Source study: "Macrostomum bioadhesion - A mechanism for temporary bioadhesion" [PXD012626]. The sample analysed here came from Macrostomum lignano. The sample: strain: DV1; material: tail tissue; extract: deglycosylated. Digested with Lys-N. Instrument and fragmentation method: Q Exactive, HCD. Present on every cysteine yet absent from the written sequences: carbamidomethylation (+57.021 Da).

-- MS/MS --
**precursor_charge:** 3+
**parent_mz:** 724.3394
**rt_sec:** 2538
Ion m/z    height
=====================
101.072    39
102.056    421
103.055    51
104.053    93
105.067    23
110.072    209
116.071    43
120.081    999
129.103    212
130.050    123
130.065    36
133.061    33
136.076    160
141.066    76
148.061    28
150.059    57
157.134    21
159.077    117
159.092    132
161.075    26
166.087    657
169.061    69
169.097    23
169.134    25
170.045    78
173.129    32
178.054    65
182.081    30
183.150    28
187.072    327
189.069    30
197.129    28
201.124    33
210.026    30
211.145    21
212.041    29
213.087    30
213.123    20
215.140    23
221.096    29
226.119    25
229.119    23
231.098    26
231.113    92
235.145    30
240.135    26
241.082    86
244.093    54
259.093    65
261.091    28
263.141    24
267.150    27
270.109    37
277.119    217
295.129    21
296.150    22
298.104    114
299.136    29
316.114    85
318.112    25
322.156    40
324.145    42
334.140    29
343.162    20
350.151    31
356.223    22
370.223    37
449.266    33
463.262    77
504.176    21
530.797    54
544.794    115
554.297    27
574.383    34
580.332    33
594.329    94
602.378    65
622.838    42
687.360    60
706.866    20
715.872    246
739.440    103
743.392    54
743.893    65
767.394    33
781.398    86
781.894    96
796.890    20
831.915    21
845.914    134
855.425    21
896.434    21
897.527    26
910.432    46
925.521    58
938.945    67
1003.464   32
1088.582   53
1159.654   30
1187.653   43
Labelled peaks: {"166.087": "y(1)", "295.129": "y(2)", "602.378": "b(5)", "739.440": "b(6)", "370.223": "b(6)++", "925.521": "b(7)", "463.262": "b(7)++", "1088.582": "b(8)", "544.794": "b(8)++", "1187.653": "b(9)", "594.329": "b(9)++", "622.838": "b(10)++", "687.360": "b(11)++", "715.872": "b(12)++", "781.398": "b(13)++", "845.914": "b(14)++", "910.432": "b(15)++", "938.945": "b(16)++", "1003.464": "b(17)++", "277.119": "y(2)-H2O", "334.140": "y(3)-H2O", "706.866": "b(12)-H2O++", "574.383": "a(5)", "897.527": "a(7)", "1159.654": "a(9)", "159.077": "internal-GE-CO", "161.075": "internal-GM-CO", "169.061": "internal-GE-H2O", "187.072": "internal-GE", "189.069": "internal-GM", "231.098": "internal-EE-CO", "235.145": "internal-YV-CO", "241.082": "internal-EE-H2O", "244.093": "internal-GEG", "259.093": "internal-EE", "261.091": "internal-ME", "263.141": "internal-YV", "296.150": "internal-HW-CO", "298.104": "internal-EEG-H2O", "316.114": "internal-EEG", "318.112": "internal-EGM", "322.156": "internal-WY-CO", "324.145": "internal-HW", "343.162": "internal-VGEG", "350.151": "internal-WY", "102.056": "imm(E)", "104.053": "imm(M)", "110.072": "imm(H)", "120.081": "imm(F)", "136.076": "imm(Y)", "159.092": "imm(W)", "781.894": "b(13)++ iso1"}
Proposed sequence: KRAFVHWYVGEGMEEGEF, 0.99
Mass error: +1.0 ppm
Bonds covered: 13 of 17
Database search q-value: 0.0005
Precursor neutral mass: 2169.996 Da
Peptide ends: one end was not made by the enzyme